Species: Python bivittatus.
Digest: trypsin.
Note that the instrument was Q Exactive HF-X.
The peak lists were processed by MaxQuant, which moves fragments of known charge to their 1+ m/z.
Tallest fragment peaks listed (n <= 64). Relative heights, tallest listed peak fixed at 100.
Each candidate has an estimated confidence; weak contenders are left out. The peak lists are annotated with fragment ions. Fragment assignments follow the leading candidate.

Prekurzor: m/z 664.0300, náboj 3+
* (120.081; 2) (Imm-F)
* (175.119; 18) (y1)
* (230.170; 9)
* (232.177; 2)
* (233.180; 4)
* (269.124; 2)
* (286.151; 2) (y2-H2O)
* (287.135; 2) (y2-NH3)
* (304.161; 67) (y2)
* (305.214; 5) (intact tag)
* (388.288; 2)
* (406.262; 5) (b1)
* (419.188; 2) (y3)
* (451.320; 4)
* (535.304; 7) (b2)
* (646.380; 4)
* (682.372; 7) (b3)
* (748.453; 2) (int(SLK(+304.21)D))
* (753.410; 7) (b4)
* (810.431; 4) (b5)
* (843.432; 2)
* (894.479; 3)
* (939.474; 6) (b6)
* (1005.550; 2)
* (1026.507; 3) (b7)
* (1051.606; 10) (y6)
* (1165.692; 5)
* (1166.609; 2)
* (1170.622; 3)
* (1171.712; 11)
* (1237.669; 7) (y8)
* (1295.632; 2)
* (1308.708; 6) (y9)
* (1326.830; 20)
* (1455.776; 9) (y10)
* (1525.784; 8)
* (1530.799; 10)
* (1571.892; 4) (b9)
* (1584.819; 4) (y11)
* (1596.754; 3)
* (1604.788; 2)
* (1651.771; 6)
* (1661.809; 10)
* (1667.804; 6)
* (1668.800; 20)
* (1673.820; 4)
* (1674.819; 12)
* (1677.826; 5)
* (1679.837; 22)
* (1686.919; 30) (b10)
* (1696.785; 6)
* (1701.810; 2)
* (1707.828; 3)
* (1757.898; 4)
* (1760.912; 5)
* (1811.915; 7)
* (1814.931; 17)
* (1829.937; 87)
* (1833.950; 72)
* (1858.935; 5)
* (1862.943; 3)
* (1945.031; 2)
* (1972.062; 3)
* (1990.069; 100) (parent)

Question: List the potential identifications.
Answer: (+304.21)-TEFAGESLK(+304.21)DER
Probability correct: 0.99

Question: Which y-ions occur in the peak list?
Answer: y1, y2, y3, y6, y8, y9, y10 and y11.

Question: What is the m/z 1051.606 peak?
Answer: m/z: 1051.606 | Ion: y6 | Description: the last 6 residues (SLKDER), charge 1+

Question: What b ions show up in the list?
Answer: b1, b2, b3, b4, b5, b6, b7, b9 and b10.